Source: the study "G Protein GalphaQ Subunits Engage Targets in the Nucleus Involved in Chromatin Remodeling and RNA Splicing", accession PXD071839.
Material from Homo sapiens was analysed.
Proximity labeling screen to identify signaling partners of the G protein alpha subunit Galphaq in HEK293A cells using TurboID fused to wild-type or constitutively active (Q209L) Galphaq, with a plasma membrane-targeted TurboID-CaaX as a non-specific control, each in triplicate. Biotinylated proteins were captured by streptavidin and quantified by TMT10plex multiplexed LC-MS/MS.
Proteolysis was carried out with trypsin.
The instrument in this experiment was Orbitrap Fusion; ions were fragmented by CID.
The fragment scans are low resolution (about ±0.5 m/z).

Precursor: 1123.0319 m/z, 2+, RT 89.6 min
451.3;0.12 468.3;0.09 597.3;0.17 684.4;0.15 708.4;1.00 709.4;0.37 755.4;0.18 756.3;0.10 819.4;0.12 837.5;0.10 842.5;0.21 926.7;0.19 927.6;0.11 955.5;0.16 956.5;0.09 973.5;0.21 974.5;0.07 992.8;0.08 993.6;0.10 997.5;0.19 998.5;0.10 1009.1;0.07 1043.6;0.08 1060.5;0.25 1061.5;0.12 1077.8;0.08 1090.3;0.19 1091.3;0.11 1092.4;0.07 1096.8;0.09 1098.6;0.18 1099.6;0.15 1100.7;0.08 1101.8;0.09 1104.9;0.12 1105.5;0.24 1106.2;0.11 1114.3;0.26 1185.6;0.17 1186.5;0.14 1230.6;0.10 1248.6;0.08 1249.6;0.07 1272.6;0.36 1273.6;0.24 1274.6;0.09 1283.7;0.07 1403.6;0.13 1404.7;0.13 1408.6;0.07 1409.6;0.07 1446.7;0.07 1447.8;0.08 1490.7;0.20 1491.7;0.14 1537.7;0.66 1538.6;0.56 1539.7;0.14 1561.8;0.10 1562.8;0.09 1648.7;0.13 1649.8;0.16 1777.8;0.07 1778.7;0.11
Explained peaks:
ion	m/z
y1	451.3
b1	468.3
b2	597.3
b3	684.4
y3	708.4
y3 isotope	709.4
b4	755.4
b4 isotope	756.3
y4-H2O	819.4
y4	837.5
b5	842.5
b6-H2O	955.5
b6-H2O isotope	956.5
b6	973.5
b6 isotope	974.5
y5	997.5
y5 isotope	998.5
b7	1060.5
b7 isotope	1061.5
y6	1098.6
y6 isotope	1099.6
p-H2O^2+	1114.3
y7	1185.6
y7 isotope	1186.5
b9-H2O	1230.6
b9	1248.6
b9 isotope	1249.6
y8	1272.6
y8 isotope	1273.6
y9	1403.6
y9 isotope	1404.7
b10	1408.6
b10 isotope	1409.6
y10	1490.7
y10 isotope	1491.7
b11	1537.7
b11 isotope	1538.6
y11	1561.8
y11 isotope	1562.8
y12	1648.7
y12 isotope	1649.8
y13	1777.8
Putative peptide: [+304.2071]-YESASMSSTC[+57.0215]EPC[+57.0215]K[+304.2071]
P(correct): 99%
Monoisotopic mass: 2244.0358 Da | Share of listed intensity explained: 77% | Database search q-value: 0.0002 | Species: Homo sapiens | Stretches of unproven order: P12-C13